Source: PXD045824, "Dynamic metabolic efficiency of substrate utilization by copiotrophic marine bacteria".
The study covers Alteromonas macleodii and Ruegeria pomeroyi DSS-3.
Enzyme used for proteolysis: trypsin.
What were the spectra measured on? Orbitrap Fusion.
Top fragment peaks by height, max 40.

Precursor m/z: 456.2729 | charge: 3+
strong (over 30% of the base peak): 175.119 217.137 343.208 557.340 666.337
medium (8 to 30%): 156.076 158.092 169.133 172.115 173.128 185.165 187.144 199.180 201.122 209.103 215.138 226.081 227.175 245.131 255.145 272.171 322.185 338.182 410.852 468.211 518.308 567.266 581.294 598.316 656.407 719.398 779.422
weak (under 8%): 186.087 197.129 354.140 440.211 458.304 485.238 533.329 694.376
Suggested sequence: ILENAGLVTIAPR (high)
Elemental formula: C61H107N17O18; Precursor error: -0.8 ppm; Intensity explained: 52%; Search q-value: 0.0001; Taxon: Ruegeria pomeroyi
Peak assignments: y1-17 (158.092), int VT-28 (173.128), y1 (175.119), int NA (186.087), int TI-28 (187.144), int TI-18 (197.129), a2 (199.180), int VT (201.122), int TI (215.138), b2 (227.175), y2-17 (255.145), y2 (272.171), y3 (343.208), y5 (557.340), b6-17 (581.294), b6 (598.316), y6 (656.407), b7-17 (694.376)